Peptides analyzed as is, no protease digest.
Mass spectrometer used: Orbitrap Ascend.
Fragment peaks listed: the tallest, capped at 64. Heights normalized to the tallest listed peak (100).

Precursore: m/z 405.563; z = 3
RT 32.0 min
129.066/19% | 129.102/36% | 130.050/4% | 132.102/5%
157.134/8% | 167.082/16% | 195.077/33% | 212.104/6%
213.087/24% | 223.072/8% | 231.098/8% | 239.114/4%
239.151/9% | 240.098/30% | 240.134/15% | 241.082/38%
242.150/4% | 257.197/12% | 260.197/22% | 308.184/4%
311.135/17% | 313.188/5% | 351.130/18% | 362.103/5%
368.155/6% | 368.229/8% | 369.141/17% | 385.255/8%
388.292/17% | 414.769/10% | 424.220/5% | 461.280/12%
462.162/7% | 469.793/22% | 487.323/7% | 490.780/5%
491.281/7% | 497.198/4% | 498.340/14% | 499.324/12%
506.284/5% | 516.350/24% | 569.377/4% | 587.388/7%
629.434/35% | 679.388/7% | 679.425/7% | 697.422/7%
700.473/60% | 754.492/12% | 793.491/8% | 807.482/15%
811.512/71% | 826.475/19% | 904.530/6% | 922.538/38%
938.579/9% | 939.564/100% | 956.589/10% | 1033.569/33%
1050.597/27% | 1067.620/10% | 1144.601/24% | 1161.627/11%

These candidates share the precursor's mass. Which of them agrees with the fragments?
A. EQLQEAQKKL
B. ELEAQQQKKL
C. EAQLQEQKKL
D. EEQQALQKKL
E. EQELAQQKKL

D fits best.

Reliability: very strong
Assigned peaks:
ion	m/z
y1	132.102
y2	260.197
y3	388.292
y4	516.350
y5	629.434
y6	700.473
y7++	414.769
y8	956.589
y4-H2O	498.340
y4-NH3	499.324
y7-NH3	811.512
y8-NH3	939.564
y9-H2O	1067.620
b2-H2O	241.082
b3-H2O	369.141
b4-H2O	497.198
a2	231.098
int(LQ)	242.150
int(KK)	257.197
int(QAL)	313.188
int(QKK)	385.255